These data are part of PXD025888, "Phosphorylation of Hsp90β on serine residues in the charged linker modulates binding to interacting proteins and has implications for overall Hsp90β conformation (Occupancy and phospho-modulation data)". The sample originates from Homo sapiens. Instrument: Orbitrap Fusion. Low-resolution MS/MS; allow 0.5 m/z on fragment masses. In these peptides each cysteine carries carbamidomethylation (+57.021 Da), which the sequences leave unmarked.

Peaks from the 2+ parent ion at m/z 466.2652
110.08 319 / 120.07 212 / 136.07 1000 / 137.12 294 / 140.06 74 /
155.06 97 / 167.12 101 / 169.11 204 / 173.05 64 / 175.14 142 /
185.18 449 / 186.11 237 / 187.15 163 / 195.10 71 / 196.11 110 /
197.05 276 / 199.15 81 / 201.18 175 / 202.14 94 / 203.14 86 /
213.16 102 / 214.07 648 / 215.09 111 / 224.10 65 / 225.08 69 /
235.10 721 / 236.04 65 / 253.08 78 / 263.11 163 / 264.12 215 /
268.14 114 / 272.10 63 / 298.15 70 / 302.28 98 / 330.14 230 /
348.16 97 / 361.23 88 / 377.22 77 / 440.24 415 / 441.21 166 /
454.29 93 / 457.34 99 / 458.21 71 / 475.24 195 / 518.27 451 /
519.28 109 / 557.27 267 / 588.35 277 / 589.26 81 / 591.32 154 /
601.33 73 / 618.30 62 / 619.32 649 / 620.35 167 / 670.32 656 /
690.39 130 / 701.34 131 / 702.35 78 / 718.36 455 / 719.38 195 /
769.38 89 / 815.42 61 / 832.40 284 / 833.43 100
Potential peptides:
#1 VNVTGIYR[Label:13C(6)15N(4)], near certain
Modified residues: a heavy SILAC label on R8
Molecular formula: C35[13C]6H68N8[15N]4O12
Monoisotopic mass: 930.5162 Da
Matched intensity: 46%
Backbone bonds with an ion: 6 of 7
Source protein: DNA replication licensing factor MCM4 (MCM4, P33991)
Location: 388-395
Protein's organism: Homo sapiens
Observed mass: 930.516 Da
Order taken from the database: G5-I6
Fragment annotation: Imm-Y 136.07, y1-H2O 167.12, y1 185.18, b2-H2O 196.11, b2-NH3 197.05, b2 214.07, y2-H2O 330.14, y2 348.16, b5-NH3 454.29, prec-H2O++ 457.34, y4 518.27, y4 M+1 519.28, y5-H2O 601.33, y5 619.32, y5 M+1 620.35, y6-NH3 701.34, y6-NH3 M+1 702.35, y6 718.36, y6 M+1 719.38, y7-NH3 815.42, y7 832.40, y7 M+1 833.43